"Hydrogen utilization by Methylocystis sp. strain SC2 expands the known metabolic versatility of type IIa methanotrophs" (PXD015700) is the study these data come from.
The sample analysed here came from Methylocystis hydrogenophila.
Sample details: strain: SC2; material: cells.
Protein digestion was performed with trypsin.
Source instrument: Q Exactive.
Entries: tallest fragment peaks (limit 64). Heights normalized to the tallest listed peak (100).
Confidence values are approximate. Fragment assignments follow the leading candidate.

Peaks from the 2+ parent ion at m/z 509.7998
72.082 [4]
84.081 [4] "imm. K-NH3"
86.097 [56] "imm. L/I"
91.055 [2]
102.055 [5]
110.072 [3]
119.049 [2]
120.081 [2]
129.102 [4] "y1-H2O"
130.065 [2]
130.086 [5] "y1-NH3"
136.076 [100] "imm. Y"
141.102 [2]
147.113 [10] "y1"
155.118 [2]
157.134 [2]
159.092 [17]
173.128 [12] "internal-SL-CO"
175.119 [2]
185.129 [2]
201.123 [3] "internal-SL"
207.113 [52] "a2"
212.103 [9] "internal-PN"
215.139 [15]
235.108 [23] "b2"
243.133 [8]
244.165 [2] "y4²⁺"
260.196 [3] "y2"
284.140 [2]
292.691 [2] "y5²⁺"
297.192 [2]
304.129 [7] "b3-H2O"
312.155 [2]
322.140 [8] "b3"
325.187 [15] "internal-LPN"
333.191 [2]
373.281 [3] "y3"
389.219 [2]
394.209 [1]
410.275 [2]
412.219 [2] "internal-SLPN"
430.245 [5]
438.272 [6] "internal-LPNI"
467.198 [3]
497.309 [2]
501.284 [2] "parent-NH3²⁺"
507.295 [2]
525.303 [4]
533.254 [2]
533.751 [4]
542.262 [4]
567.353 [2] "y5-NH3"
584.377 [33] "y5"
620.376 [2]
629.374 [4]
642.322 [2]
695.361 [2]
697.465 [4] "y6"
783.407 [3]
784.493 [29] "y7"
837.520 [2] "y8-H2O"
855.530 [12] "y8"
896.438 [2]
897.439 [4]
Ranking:
* YASLPNIIK [0.99]
Modified residues: none; Precursor error: -0.8 ppm; Backbone bonds with an ion: 8 of 8; Residues whose order the peaks leave open: none